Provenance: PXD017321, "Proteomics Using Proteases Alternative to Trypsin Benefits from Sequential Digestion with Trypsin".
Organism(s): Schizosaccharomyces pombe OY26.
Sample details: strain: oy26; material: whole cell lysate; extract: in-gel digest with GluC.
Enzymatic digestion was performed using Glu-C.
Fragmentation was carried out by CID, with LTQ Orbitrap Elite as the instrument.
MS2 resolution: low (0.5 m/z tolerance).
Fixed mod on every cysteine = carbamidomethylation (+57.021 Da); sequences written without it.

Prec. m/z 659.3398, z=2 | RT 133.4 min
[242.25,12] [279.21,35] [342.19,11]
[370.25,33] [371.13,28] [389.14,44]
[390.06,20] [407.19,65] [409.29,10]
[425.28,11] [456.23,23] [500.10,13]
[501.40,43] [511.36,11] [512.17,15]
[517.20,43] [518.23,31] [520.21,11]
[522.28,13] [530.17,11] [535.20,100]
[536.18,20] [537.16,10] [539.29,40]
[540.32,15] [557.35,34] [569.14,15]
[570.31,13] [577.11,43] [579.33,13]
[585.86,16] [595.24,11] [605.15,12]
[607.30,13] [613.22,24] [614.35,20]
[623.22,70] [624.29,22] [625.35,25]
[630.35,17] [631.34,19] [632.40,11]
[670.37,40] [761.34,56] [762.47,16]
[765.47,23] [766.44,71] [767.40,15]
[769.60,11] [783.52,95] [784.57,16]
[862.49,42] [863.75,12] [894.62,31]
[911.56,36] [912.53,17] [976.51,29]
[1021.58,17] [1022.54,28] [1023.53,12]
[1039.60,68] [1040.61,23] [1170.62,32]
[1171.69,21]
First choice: DLLNTLLQQME (99%)
PTMs: none
Formula: C56H96N14O20S
Mass error: +0.3 ppm
Intensity explained: 58%
Bond coverage: 8 of 10
Protein match: Ubiquitin thioesterase otu2 (otu2, Q9UUK3)
Position in protein: 73-83
Organism: Schizosaccharomyces pombe
Order not fixed by the main ion series: D1-L3
Peak annotations:
- y2, 279.21
- b3, 342.19
- y3, 407.19
- b4, 456.23
- y4, 535.20
- y4 M+1, 536.18
- b5-H2O, 539.29
- b5, 557.35
- y5-H2O, 630.35
- y5-NH3, 631.34
- b6, 670.37
- y6, 761.34
- y6 M+1, 762.47
- b7-H2O, 765.47
- b7-NH3, 766.44
- b7-NH3 M+1, 767.40
- b7, 783.52
- b7 M+1, 784.57
- y7, 862.49
- b8, 911.56
- b8 M+1, 912.53
- y8, 976.51
- b9-H2O, 1021.58
- b9-NH3, 1022.54
- b9-NH3 M+1, 1023.53
- b9, 1039.60
- b9 M+1, 1040.61
- b10, 1170.62
- b10 M+1, 1171.69